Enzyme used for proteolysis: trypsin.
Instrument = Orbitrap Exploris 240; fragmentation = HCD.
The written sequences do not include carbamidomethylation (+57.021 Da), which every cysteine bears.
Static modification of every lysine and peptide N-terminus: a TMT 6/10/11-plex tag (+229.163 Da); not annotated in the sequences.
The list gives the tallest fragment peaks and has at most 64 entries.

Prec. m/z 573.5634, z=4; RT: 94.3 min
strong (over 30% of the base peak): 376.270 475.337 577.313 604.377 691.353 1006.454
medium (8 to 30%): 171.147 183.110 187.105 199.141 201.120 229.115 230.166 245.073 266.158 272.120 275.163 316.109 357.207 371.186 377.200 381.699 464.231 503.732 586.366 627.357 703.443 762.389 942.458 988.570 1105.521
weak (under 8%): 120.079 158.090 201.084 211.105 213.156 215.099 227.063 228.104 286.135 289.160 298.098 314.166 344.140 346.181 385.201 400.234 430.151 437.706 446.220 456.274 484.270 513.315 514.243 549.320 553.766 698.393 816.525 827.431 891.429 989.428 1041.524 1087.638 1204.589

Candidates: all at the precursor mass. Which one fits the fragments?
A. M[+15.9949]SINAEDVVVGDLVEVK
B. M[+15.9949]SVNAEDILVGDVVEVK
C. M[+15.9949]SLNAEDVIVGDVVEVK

M[+15.9949]SINAEDVVVGDLVEVK (A).

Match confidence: very high, 99%
Peak labels:
mz,ion
604.377,y3+
376.270,y1+
475.337,y2+
1006.454,b7+
691.353,b4+
577.313,b3+
703.443,y4+
762.389,b5+
942.458,b7-CH4SO+
464.231,b2+
272.120,internal-VGD
627.357,b4-CH4SO+
230.166,tag ion
183.110,internal-SI-H2O
1105.521,b8+
586.366,y3-H2O+
201.120,internal-SI
171.147,internal-VV-CO
199.141,internal-VV
245.073,internal-ED
229.115,internal-DL
187.105,internal-DV-CO
371.186,internal-VVGD
377.200,b1+
988.570,y7+
316.109,internal-AED
446.220,b2-H2O+
215.099,internal-DV
385.201,internal-VGDL
286.135,internal-GDL
430.151,internal-NAED
314.166,internal-DVV
227.063,internal-ED-H2O
891.429,b6+
698.393,b5-CH4SO+
816.525,y5+
549.320,a3+
989.428,b7-NH3+
827.431,b6-CH4SO+
1041.524,b8-CH4SO+
344.140,internal-EDV
1204.589,b9+
201.084,internal-AE
400.234,b2-CH4SO+
513.315,b3-CH4SO+
1087.638,y8+
298.098,internal-AED-H2O
213.156,internal-LV